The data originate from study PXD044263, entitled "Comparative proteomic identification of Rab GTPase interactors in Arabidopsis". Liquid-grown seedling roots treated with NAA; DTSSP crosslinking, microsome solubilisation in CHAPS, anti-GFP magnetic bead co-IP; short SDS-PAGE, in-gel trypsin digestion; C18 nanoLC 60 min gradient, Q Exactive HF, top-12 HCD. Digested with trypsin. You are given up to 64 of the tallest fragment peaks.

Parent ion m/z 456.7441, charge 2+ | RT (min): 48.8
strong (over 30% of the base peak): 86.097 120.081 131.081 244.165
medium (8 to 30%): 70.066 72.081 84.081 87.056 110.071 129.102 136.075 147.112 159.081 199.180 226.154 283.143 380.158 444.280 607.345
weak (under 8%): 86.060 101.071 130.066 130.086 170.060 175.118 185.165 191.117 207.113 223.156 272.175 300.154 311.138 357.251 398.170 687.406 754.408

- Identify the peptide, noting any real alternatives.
  SAFYSLPK (confidence 0.99)

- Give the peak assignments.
  m/z 120.08: imm(F)
m/z 86.10: imm(L/I)
m/z 131.08: a2
m/z 244.17: y2
m/z 70.07: imm(P)
m/z 136.08: imm(Y)
m/z 84.08: imm(K-NH3)
m/z 129.10: y1-H2O
m/z 147.11: y1
m/z 283.14: int(FY-CO)
m/z 226.15: y2-H2O
m/z 607.35: y5
m/z 444.28: y4
m/z 380.16: int(FYS-H2O)
m/z 754.41: y6
m/z 398.17: int(FYS)
m/z 130.09: y1-NH3
m/z 311.14: int(FY)
m/z 357.25: y3

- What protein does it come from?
  Nuclear transport factor 2 (NTF2) family protein (MUK11.15, Q9FMC7), residues 66 to 73.

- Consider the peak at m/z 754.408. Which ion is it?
  At m/z 754.408 the ion is y6, which denotes the last 6 residues (FYSLPK), charge 1+.

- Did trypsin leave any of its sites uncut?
  No.

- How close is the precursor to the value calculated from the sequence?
  Computed m/z 456.7449, giving -1.8 ppm error.